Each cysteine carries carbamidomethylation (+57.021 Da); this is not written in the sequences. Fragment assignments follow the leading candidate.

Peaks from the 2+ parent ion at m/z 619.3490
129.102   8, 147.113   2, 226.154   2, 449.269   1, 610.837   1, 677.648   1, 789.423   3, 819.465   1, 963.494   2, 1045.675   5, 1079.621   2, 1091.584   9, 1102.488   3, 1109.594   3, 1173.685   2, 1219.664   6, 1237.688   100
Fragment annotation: y1+ +K at 147.113, y4+ +SSK at 449.269, y7+ +VRD at 819.465, y9+ +FL at 1079.621, b7+ at 789.423, b9+ +SS at 963.494, b10+ +K at 1091.584, y1-H2O+ at 129.102, parent-NH3++ at 610.837, parent+ at 1237.688
Suggested sequence: GTFLVRDSSKK 90%
Elemental formula: C54H92N16O17
Calculated mass: 1236.6826 Da
Matched intensity: 86%
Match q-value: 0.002
From protein: Lymphocyte cytosolic protein 2 (LCP2, Q13094)
Protein positions: 443-453
Measured neutral mass: 1236.683 Da
Order taken from the database: G1-T2, F3-L4, V5-D7

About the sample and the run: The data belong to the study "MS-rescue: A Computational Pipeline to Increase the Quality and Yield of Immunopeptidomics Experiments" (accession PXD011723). Sample species: Homo sapiens. Detergent lysis, W6/32 anti-HLA class I immunoprecipitation, acid elution, reversed-phase prefractionation pooled into two fractions (odd/even), nano-UPLC-MS/MS on Orbitrap Fusion Lumos, unspecific cleavage, label-free. Digestion protocol: none (no protease). MS instrument: Orbitrap Fusion Lumos.